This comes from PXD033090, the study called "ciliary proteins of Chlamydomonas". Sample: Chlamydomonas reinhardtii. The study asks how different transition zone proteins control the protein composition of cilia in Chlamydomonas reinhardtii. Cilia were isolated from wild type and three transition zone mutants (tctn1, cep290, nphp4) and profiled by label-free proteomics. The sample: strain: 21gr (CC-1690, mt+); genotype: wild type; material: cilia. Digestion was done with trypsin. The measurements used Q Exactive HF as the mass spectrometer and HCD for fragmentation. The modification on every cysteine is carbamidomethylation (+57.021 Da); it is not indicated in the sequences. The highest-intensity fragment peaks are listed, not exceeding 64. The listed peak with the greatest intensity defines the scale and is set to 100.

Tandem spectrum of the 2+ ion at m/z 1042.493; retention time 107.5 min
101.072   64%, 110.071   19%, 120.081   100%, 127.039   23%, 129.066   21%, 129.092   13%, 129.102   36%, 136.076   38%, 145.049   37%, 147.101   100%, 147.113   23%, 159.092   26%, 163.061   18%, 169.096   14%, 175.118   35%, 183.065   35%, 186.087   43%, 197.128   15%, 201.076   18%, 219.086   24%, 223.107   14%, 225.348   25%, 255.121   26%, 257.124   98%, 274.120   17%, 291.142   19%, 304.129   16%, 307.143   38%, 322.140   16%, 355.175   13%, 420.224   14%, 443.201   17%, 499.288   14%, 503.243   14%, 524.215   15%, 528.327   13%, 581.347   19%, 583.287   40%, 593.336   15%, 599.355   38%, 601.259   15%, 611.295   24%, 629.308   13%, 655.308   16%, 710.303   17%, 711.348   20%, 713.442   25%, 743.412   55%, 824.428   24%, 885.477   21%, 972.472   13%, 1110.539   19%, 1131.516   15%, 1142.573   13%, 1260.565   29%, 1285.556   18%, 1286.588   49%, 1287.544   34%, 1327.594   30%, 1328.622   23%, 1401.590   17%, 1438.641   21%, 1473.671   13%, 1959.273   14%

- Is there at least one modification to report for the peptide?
  The answer is no.

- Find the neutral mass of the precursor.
  2082.971 Da, obtained as 2 × (m/z − 1.00728).

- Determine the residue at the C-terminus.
  That is lysine (K).

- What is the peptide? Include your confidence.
  AGQWSVQGCGTQLQYLCK [0.99]

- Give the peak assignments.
  101.07 (a2), 129.07 (b2), 129.10 (y1-H2O), 136.08 (imm Y), 147.11 (y1), 159.09 (imm W), 257.12 (b3), 307.14 (y2), 420.22 (y3), 443.20 (b4), 583.29 (y4), 611.30 (b6-H2O), 629.31 (b6), 655.31 (y11-H2O++), 711.35 (y5), 824.43 (y6), 1260.57 (b12), 1327.59 (y11), 1438.64 (y12-NH3)

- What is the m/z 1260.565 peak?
  m/z 1260.565 is labelled b12, which refers to the first 12 residues (AGQWSVQGCGTQ), charge 1+.

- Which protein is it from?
  C-type lectin domain-containing protein (CHLRE_06g309951v5, A0A2K3DRP3), residues 748 to 765.

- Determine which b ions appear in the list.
  b2, b3, b4, b6 and b12.

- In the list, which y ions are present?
  y1, y2, y3, y4, y5, y6 and y11.